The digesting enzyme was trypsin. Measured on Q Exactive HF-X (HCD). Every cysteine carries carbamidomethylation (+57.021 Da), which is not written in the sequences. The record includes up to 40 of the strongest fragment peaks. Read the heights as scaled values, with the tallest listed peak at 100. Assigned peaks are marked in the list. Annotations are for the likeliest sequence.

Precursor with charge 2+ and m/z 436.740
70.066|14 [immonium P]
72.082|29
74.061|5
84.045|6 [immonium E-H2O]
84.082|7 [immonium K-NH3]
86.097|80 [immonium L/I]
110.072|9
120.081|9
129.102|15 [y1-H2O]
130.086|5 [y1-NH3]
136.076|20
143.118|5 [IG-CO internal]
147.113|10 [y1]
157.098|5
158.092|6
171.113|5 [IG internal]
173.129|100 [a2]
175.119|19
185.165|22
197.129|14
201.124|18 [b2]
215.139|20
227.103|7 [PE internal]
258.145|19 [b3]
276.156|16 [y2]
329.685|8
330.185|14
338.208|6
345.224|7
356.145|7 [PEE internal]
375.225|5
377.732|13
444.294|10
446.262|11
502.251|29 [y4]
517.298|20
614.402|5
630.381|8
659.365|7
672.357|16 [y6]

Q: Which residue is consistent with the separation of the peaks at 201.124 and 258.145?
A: They sit 57.021 apart, and that matches glycine (G) (residue mass 57.021).

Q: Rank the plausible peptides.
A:
- SIGLPEEK (almost certain, 98%)

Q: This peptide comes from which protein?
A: transketolase (Esi_0002_0327, D7FQF5), residues 341 to 348.

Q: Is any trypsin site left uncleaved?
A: Zero missed sites.